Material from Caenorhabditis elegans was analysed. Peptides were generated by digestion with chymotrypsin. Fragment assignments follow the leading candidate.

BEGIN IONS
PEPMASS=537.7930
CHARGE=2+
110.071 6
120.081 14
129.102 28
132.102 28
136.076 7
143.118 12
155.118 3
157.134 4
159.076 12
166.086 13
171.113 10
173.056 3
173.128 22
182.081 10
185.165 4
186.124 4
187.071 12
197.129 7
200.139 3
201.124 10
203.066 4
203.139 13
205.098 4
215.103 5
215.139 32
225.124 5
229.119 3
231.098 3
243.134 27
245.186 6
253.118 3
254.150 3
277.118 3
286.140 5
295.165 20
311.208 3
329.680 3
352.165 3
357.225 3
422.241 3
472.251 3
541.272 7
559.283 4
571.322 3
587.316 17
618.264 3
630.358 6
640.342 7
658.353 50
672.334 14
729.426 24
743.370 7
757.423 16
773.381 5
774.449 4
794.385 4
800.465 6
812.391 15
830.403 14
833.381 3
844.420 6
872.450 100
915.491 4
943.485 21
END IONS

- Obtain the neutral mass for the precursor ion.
  In daltons, 1073.571, from (m/z − 1.00728) × 2.

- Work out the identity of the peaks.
  y1 132.10
int AV-28 143.12
int DA-28 159.08
int AV 171.11
a2 173.13
int DA 187.07
b2 201.12
y2 203.14
int VD 215.10
int TE 231.10
int AVD 286.14
b6(2+) 329.68
b3 357.23
b9(2+) 472.25
b5 587.32
a6 630.36
b6-18 640.34
b6 658.35
a7 729.43
b7 757.42
b8 872.45
a9 915.49
b9 943.49

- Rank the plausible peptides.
  SIRTEAVDAL
Chance of being right: 99%

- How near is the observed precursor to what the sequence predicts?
  Taking 537.7931 as the calculated m/z, the error equals -0.2 ppm.